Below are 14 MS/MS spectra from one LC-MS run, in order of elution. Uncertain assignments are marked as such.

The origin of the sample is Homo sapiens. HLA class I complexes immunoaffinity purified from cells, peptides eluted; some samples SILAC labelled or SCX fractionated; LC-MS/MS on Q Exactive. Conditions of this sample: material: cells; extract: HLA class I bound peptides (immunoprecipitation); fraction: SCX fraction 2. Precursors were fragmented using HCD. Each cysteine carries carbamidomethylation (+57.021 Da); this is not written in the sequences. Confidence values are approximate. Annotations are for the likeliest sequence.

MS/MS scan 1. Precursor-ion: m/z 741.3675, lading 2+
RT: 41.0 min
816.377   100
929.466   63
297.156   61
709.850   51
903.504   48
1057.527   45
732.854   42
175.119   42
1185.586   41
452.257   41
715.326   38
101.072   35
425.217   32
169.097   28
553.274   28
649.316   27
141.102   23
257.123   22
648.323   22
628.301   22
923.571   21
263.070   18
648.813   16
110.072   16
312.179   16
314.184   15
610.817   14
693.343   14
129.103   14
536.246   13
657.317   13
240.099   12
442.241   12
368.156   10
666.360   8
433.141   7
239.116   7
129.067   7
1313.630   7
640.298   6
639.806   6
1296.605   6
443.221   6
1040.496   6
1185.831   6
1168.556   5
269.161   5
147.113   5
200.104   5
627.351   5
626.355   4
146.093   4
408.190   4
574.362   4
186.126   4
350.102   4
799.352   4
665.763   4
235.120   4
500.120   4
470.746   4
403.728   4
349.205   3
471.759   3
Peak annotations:
175.119 y1 +R
312.179 y2 +H
443.221 y3 +M
628.301 y5 +GQ
715.326 y6 +S
816.377 y7 +T
929.466 y8 +I
1057.527 y9 +Q
1185.586 y10 +Q
1313.630 y11 +Q
657.317 y11^2
169.097 b2 +PA
297.156 b3 +Q
425.217 b4 +Q
553.274 b5 +Q
666.360 b6 +I
799.352 y7-NH3
1040.496 y9-NH3
1168.556 y10-NH3
1296.605 y11-NH3
648.323 y11-H2O^2
648.813 y11-NH3^2
408.190 b4-NH3
536.246 b5-NH3
141.102 a2
269.161 a3
732.854 precursor-NH3^2
200.104 AQ internal
257.123 QQ internal
101.072 Q immonium
110.072 H immonium
Suggested sequence: PAQQQITSGQMHR (near certain)
Precursor error: -0.0 ppm

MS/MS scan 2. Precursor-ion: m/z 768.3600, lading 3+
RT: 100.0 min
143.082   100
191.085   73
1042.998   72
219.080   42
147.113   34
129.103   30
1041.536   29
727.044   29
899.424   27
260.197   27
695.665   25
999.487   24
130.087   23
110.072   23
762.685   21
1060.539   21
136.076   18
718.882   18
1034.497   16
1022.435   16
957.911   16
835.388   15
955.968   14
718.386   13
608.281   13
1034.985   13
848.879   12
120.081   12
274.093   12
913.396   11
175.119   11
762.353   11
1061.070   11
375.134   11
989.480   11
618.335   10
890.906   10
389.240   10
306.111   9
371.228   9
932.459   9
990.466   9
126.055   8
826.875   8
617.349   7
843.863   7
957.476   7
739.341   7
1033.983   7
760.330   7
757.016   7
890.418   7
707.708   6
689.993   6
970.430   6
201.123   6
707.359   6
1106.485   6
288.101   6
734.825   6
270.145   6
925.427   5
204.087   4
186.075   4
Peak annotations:
147.113 y1 +K
260.197 y2 +L
389.240 y3 +E
617.349 y5 +LD
989.480 y8 +NEE
835.388 y14^2
899.424 y15^2 +Q
955.968 y16^2 +L
999.487 y17^2 +S
1042.998 y18^2 +S
695.665 y18^3
219.080 b2 +SM
306.111 b3 +S
1106.485 b10
843.863 b15^2
957.911 b17^2 +LD
1022.435 b18^2 +E
129.103 y1-H2O
130.087 y1-NH3
371.228 y3-H2O
826.875 y14-NH3^2
890.418 y15-H2O^2
890.906 y15-NH3^2
990.466 y17-H2O^2
1033.983 y18-H2O^2
1034.497 y18-NH3^2
288.101 b3-H2O
375.134 b4-H2O
191.085 a2
762.353 precursor-H2O^3
762.685 precursor-NH3^3
201.123 SL internal
110.072 H immonium
Suggested sequence: SMSSLQNSRDHANEELDELK (near certain)
Precursor error: +3.7 ppm

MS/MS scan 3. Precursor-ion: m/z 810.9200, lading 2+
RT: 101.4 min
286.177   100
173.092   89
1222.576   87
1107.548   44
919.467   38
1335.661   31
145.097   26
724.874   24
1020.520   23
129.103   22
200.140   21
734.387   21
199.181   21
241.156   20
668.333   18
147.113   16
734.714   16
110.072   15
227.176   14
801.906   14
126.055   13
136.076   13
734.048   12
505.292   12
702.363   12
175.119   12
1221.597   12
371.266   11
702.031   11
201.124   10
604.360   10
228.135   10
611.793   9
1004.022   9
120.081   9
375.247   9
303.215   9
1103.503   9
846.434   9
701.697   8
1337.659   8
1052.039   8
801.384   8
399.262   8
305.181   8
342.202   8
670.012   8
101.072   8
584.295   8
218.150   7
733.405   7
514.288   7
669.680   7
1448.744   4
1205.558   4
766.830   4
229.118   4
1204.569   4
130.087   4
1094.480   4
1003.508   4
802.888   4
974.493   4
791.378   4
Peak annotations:
147.113 y1 +K
303.215 y2 +R
505.292 y4 +AM
604.360 y5 +V
733.405 y6 +E
919.467 y8 +GE
1020.520 y9 +T
1107.548 y10 +S
1222.576 y11 +N[Deamidated]
611.793 y11^2
1335.661 y12 +I
668.333 y12^2
1448.744 y13 +L
724.874 y13^2
173.092 b2 +TA
286.177 b3 +L
399.262 b4 +I
514.288 b5 +N[Deamidated]
702.363 b7 +ST
129.103 y1-H2O
130.087 y1-NH3
1204.569 y11-H2O
1205.558 y11-NH3
584.295 b6-NH3
145.097 a2
371.266 a4
801.906 precursor-H2O^2
199.181 LI-CO internal
201.124 IN[Deamidated]-CO internal
227.176 LI internal
229.118 IN[Deamidated] internal
342.202 LIN[Deamidated] internal
Suggested sequence: TALIN[Deamidated]STGEEVAMRK (near certain)
Precursor error: +4.1 ppm

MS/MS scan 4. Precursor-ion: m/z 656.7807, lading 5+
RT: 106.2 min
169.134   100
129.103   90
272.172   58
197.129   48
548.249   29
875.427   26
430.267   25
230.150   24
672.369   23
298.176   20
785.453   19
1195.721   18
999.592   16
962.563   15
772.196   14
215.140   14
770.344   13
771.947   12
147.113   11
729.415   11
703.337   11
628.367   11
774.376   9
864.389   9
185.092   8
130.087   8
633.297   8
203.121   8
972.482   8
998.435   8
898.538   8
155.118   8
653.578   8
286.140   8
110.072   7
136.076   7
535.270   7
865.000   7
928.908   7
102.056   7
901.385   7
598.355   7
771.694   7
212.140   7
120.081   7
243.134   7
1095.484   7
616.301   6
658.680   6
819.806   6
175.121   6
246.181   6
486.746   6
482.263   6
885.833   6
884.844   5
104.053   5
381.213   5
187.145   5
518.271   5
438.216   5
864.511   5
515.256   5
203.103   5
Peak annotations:
147.113 y1 +K
246.181 y2 +V
430.267 y4 +PS
672.369 y6 +NQ
785.453 y7 +I
898.538 y8 +I
999.592 y9 +T
598.355 y11^2 +PV
962.563 y18^2
884.844 y25^3
197.129 b2 +PV
298.176 b3 +T
628.367 b6 +TTK
129.103 y1-H2O
130.087 y1-NH3
381.213 b4-H2O
482.263 b5-H2O
169.134 a2
Suggested sequence: PVTTTKPVTTTTKPVTTTTKPVTIINQPSVK (very likely)
Precursor error: -0.9 ppm

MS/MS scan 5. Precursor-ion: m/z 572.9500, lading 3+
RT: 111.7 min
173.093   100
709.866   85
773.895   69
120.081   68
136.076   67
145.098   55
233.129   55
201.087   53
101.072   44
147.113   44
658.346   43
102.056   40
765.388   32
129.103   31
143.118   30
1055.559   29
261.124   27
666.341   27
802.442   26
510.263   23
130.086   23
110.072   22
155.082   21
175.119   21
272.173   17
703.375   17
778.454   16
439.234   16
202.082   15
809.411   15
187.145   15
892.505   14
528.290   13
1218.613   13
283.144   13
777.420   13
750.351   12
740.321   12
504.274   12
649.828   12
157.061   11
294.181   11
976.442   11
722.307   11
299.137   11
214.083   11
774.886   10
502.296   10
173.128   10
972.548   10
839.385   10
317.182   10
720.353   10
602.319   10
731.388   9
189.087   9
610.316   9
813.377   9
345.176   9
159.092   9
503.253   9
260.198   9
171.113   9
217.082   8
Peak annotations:
147.113 y1 +K
260.198 y2 +L
778.454 y7
892.505 y8 +N
1055.559 y9 +Y
528.290 y9^2
1218.613 y10 +Y
658.346 y11^2 +P
201.087 b2 +AQ[Deamidated]
129.103 y1-H2O
130.086 y1-NH3
649.828 y11-NH3^2
173.093 a2
299.137 SNP internal
110.072 H immonium
136.076 Y immonium
Suggested sequence: AQ[Deamidated]SNPYYNGPHLNLK (near certain)
Precursor error: +0.8 ppm

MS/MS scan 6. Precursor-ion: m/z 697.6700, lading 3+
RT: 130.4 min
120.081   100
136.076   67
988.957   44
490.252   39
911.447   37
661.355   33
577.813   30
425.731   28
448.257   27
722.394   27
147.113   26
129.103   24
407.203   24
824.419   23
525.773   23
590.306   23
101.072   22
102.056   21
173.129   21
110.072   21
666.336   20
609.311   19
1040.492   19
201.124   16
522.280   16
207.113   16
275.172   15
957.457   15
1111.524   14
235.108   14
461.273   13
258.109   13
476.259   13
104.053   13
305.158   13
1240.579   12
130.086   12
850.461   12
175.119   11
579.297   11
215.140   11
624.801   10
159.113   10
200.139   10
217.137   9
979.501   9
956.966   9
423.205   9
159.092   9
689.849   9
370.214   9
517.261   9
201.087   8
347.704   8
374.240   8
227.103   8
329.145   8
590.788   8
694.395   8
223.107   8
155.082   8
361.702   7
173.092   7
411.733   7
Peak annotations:
147.113 y1 +K
275.172 y3 +GA
374.240 y4 +V
461.273 y5 +S
590.306 y6 +E
661.355 y7 +A
824.419 y8 +Y
911.447 y9 +S
1040.492 y10 +E
1111.524 y11 +A
1240.579 y12 +E
423.205 b3 +ERH
522.280 b4 +V
609.311 b5 +S
305.158 b5^2
722.394 b6 +I
361.702 b6^2
850.461 b7 +Q
425.731 b7^2
979.501 b8 +E
490.252 b8^2
525.773 b9^2 +A
129.103 y1-H2O
130.086 y1-NH3
200.139 y2-H2O
201.124 y2-NH3
517.261 b9-NH3^2
624.801 b11-H2O^2
102.056 a1
173.092 EA-CO internal
201.087 EA internal
207.113 YA-CO internal
235.108 YA internal
258.109 QE internal
329.145 QEA internal
101.072 Q immonium
110.072 H immonium
136.076 Y immonium
Suggested sequence: ERHVSIQEAESYAESVGAK as its M+1 isotope (very likely)

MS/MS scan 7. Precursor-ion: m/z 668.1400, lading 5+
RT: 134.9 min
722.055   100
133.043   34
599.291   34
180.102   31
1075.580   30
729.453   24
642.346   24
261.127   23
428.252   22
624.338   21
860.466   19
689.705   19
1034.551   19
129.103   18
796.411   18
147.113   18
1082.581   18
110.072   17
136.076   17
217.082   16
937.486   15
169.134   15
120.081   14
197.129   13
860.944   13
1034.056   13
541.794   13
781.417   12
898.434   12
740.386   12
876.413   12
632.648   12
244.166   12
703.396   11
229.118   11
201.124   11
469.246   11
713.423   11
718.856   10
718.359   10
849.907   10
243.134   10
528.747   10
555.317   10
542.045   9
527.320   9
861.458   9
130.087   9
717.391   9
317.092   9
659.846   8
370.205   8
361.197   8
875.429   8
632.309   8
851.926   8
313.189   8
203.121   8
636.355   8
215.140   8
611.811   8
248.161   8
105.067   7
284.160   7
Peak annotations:
147.113 y1 +K
248.161 y2 +T
729.453 y7
703.396 y13^2
1034.056 y19^2
689.705 y19^3
1082.581 y20^2 +P
722.055 y20^3
313.189 b3 +QAI
555.317 b5 +LE
642.346 b6 +S
129.103 y1-H2O
130.087 y1-NH3
624.338 b6-H2O
527.320 a5
284.160 SPV internal
110.072 H immonium
133.043 C(cam) immonium
1034.551 y19^2 isotope
Suggested sequence: QAILESPVSSCPPELANHPDAQHKPGTILTK as its M+1 isotope (likely); else QAILESPVSSCPPELAN[Deamidated]HPDAQHKPGTILTK (long shot)
Either deamidation, or the instrument picked a heavier isotope.

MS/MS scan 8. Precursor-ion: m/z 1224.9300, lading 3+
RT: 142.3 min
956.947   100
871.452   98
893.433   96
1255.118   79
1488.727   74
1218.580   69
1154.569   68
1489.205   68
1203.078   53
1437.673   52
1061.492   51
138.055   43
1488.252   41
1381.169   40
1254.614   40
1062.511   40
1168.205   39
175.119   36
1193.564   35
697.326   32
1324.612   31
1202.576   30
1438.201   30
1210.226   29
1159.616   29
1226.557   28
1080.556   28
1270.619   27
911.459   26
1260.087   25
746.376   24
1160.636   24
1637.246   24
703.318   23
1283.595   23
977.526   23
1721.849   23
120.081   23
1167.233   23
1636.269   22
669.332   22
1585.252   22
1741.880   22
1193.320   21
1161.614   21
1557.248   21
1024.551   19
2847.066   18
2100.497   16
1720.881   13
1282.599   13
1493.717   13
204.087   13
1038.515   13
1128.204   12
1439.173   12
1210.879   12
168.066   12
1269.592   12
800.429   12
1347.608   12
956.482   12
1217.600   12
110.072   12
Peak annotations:
175.119 y1 +R
800.429 y8
893.433 y16^2
1202.576 y21^2
1260.087 y22^2 +D
1324.612 y23^2 +E
1381.169 y24^2 +L
1488.252 y26^2 +TL
1585.252 y28^2 +GH
1167.233 y31^3 +TQT
697.326 b7
911.459 b9 +TL
1024.551 b10 +L
1154.569 y11-NH3
1282.599 y12-H2O
1283.595 y12-NH3
1193.564 y21-H2O^2
669.332 a7
1218.580 precursor-H2O^3
110.072 H immonium
1203.078 y21^2 isotope
Suggested sequence: TATQTGHTLLEDYQIVDNSQRENQEGAANVNVR as its M+1 isotope (very likely)

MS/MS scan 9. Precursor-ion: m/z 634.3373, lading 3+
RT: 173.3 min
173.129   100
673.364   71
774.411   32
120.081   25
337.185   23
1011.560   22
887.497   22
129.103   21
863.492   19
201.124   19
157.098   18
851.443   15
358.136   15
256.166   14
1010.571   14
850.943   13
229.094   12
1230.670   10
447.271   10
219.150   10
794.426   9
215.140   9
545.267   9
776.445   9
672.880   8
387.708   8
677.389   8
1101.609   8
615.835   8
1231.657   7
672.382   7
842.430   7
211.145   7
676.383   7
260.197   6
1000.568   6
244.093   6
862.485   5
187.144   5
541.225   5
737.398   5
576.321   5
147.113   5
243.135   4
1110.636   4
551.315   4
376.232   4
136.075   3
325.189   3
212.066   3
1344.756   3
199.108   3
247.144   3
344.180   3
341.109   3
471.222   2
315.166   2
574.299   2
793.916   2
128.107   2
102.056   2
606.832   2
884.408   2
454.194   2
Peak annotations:
147.113 y1 +K
447.271 y4 +GSR
673.364 y6 +PE
337.185 y6^2
774.411 y7 +T
387.708 y7^2
887.497 y8 +L
1000.568 y9 +L
551.315 y10^2 +T
1230.670 y11 +E
615.835 y11^2
672.382 y12^2 +I
793.916 y14^2 +NQ[Deamidated]
850.943 y15^2 +N
201.124 b2 +SL
315.166 b3 +N
129.103 y1-H2O
606.832 y11-H2O^2
842.430 y15-NH3^2
541.225 b5-NH3
884.408 b8-NH3
173.129 a2
187.144 TL-CO internal
199.108 TP internal
215.140 TL internal
229.094 NN internal
243.135 Q[Deamidated]I internal
244.093 NQ[Deamidated] internal
344.180 IET internal
358.136 NNQ[Deamidated] internal
471.222 LNNQ[Deamidated] internal
102.056 E immonium
672.880 y12^2 isotope
851.443 y15^2 isotope
Suggested sequence: SLNNQ[Deamidated]IETLLTPEGSRK (toss-up); else SLNN[Deamidated]QIETLLTPEGSRK (toss-up)
These differ only in where the modification sits.

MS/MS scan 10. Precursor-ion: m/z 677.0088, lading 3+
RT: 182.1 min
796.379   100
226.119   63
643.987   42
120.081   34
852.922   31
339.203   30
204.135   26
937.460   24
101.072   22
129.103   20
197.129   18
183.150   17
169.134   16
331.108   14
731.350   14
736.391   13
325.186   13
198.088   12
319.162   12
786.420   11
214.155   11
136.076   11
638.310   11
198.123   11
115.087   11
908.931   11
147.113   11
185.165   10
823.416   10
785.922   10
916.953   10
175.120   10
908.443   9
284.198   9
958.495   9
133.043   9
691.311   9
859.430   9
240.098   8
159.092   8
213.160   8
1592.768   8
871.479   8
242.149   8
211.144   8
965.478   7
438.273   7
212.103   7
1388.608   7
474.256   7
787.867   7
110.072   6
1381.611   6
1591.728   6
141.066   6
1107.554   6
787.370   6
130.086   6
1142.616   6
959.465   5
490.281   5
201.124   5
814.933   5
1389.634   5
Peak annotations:
147.113 y1 +K
204.135 y2 +G
319.162 y3 +D
1381.611 y11
691.311 y11^2
796.379 y13^2 +PI
852.922 y14^2 +L
916.953 y15^2 +Q
965.478 y16^2 +P
643.987 y16^3
197.129 b2 +VP
325.186 b3 +Q
438.273 b4 +L
129.103 y1-H2O
130.086 y1-NH3
787.370 y13-H2O^2
787.867 y13-NH3^2
908.443 y15-NH3^2
169.134 a2
339.203 PQL internal
101.072 Q immonium
120.081 F immonium
159.092 W immonium
Suggested sequence: VPQLPITN[Deamidated]FNRDWQDGK (toss-up); else VPQLPITNFNRDWQ[Deamidated]DGK (long shot); else VPQLPITNFN[Deamidated]RDWQDGK (long shot)
These differ only in where the modification sits.

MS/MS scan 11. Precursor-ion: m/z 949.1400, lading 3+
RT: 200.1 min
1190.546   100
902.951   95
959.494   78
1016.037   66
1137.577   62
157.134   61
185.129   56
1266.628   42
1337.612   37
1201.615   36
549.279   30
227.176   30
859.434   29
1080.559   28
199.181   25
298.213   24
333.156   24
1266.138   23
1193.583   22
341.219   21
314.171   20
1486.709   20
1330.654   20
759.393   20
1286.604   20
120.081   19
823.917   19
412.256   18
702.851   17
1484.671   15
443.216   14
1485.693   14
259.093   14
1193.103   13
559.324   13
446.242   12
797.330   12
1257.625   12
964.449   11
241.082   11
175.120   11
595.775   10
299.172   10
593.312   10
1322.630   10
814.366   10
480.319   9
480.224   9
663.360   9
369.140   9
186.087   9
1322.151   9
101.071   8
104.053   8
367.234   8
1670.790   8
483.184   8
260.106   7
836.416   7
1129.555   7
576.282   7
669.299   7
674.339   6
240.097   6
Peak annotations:
175.120 y1 +R
549.279 y4 +TSW
674.339 y12^2
702.851 y13^2 +G
759.393 y14^2 +L
823.917 y15^2 +E
859.434 y16^2 +A
902.951 y17^2 +S
959.494 y18^2 +L
1016.037 y19^2 +L
1080.559 y20^2 +E
1137.577 y21^2 +N
1201.615 y22^2 +Q
1266.138 y23^2 +E
1330.654 y24^2 +E
185.129 b2 +AL
314.171 b3 +E
443.216 b4 +E
814.366 b7 +QNE
1193.103 y22-NH3^2
1257.625 y23-NH3^2
1322.151 y24-NH3^2
797.330 b7-NH3
157.134 a2
199.181 LL-CO internal
227.176 LL internal
241.082 EE-H2O internal
259.093 EE internal
341.219 LGGL internal
101.071 Q immonium
Suggested sequence: ALEEQNELLSAELGGLRAQSADTSWR as its M+1 isotope (very likely)

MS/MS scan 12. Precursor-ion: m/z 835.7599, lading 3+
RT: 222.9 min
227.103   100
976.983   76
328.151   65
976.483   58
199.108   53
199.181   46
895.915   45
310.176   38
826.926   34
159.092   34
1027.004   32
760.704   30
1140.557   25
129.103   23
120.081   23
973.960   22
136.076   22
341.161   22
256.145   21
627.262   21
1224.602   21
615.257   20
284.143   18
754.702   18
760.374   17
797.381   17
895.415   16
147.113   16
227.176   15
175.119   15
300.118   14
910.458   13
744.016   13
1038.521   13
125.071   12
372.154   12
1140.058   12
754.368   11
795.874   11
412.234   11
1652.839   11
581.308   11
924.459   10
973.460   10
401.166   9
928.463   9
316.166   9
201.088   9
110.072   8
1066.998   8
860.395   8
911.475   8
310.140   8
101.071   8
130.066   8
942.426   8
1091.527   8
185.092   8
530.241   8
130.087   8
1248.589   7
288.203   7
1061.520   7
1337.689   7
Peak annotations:
147.113 y1 +K
310.176 y2 +Y
581.308 y4 +RD
797.381 y6 +TD
910.458 y7 +I
1038.521 y8 +Q
1224.602 y9 +W
1337.689 y10 +I
1652.839 y13 +PFA
826.926 y13^2
976.483 y16^2 +PSD
1027.004 y17^2 +T
1091.527 y18^2 +E
1140.058 y19^2 +P
760.374 y19^3
227.176 b2 +LL
129.103 y1-H2O
130.087 y1-NH3
199.181 a2
300.118 PSD internal
310.140 PET-H2O internal
316.166 PFA internal
328.151 PET internal
401.166 TPSD internal
627.262 PETPSD internal
101.071 Q immonium
120.081 F immonium
136.076 Y immonium
159.092 W immonium
760.704 y19^3 isotope
976.983 y16^2 isotope
1140.557 y19^2 isotope
Suggested sequence: LLPETPSDPFAIWQITDRDYK (near certain)
Precursor error: -0.3 ppm

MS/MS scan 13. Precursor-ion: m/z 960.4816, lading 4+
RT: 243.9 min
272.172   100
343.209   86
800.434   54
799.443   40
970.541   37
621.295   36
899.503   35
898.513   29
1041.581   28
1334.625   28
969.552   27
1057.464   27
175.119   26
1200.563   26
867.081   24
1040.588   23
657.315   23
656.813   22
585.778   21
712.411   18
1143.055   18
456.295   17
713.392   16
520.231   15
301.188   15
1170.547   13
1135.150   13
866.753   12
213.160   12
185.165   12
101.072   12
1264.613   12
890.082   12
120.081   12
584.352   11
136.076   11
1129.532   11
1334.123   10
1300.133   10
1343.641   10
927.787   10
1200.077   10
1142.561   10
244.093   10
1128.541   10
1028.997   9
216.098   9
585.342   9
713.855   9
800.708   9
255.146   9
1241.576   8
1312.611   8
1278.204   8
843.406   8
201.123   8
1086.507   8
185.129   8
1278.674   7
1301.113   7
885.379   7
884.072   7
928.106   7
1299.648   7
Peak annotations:
175.119 y1 +R
272.172 y2 +P
343.209 y3 +A
456.295 y4 +L
584.352 y5 +Q
712.411 y6 +Q
799.443 y7 +S
898.513 y8 +V
969.552 y9 +A
1040.588 y10 +A
885.379 b8
1057.464 b10 +TA
1170.547 b11 +I
1241.576 b12 +A
1028.997 b19^2
1086.507 b20^2 +D
1143.055 b21^2 +L
1200.563 b22^2 +D
1343.641 b25^2 +QAS
255.146 y2-NH3
1334.625 b25-H2O^2
1142.561 a11
185.129 AI internal
201.123 SL internal
216.098 SQ internal
244.093 DQ internal
101.072 Q immonium
Suggested sequence: APGQLECETAIAALN[Deamidated]SCLRDLDQASLAAVSQQLAPR (likely); else APGQLECETAIAALNSCLRDLDQ[Deamidated]ASLAAVSQQLAPR (long shot)
These differ only in where the modification sits.

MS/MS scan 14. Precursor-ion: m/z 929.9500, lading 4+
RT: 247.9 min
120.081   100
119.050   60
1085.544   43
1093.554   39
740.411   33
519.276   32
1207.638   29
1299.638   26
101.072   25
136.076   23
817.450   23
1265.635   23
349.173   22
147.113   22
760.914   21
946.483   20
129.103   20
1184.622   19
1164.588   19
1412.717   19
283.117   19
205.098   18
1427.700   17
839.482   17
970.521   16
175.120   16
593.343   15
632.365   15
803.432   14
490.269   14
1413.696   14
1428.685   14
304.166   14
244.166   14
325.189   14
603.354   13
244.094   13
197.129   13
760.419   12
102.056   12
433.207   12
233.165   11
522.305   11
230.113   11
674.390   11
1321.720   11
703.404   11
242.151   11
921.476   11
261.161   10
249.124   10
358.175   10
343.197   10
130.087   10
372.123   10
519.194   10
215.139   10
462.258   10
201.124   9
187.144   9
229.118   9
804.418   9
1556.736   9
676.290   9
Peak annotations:
147.113 y1 +K
349.173 y3 +SD
462.258 y4 +L
519.276 y5 +G
632.365 y6 +L
703.404 y7 +A
817.450 y8 +N
946.483 y9 +E
1093.554 y10 +F
1164.588 y11 +A
1265.635 y12 +T
1412.717 y13 +F
215.139 b2 +LT
343.197 b3 +Q
490.269 b4 +F
603.354 b5 +L
674.390 b6 +A
803.432 b7 +E
129.103 y1-H2O
130.087 y1-NH3
197.129 b2-H2O
325.189 b3-H2O
187.144 a2
201.124 LS internal
230.113 TQ internal
233.165 FL-CO internal
242.151 QL internal
244.094 DQ internal
249.124 FT internal
261.161 FL internal
358.175 TQQ internal
101.072 Q immonium
102.056 E immonium
120.081 F immonium
Suggested sequence: LTQFLAESTEDQN[Deamidated]NETQQLLFTAFENALGLSDK (long shot); else LTQFLAESTEDQNN[Deamidated]ETQQLLFTAFENALGLSDK (long shot); else LTQFLAESTEDQNNETQQ[Deamidated]LLFTAFENALGLSDK (long shot); else LTQFLAESTEDQNNETQ[Deamidated]QLLFTAFENALGLSDK (long shot)
These differ only in where the modification sits.